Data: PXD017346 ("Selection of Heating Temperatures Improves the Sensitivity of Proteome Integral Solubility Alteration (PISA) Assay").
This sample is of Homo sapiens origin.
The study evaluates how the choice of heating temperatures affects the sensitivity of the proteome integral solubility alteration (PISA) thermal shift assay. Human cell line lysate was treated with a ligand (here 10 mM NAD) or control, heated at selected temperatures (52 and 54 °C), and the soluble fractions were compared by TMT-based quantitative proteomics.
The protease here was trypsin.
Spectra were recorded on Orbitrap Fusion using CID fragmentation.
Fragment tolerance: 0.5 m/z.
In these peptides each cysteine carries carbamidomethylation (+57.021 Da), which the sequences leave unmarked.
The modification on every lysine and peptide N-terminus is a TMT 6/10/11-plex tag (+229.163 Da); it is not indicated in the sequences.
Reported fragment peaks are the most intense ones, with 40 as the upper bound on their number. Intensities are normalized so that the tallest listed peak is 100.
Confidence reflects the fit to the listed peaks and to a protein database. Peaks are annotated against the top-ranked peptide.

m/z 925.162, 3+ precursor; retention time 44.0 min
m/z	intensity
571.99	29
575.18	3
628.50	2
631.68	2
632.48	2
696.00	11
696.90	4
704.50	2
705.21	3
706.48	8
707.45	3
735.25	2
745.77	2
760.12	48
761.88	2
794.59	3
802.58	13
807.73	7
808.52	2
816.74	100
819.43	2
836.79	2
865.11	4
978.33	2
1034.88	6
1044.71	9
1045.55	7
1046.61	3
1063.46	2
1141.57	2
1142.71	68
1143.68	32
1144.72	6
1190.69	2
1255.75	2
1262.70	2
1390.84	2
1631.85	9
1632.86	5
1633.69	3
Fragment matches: 571.99 -> y8++ | 628.50 -> y9++ | 696.00 -> b10++ | 706.48 -> y4 | 760.12 -> b11++ | 802.58 -> y5-NH3 | 816.74 -> b12++ | 819.43 -> y5 | 865.11 -> b13++ | 978.33 -> b15++ | 1142.71 -> y8 | 1143.68 -> y8 iso1 | 1255.75 -> y9 | 1262.70 -> b9 | 1390.84 -> b10 | 1631.85 -> b12 | 1632.86 -> b12 iso1
Call: TFAADHNYLQQLPPEIGSWK (confidence 99%)
Chemical formula: C123[13C]8H195N29[15N]2O35
Theoretical neutral mass: 2772.4641 Da
Cleavages seen: 7 of 19
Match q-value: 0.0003
From protein: Erbin (ERBIN, Q96RT1)
Location: 326-345
Precursor neutral mass: 2772.464 Da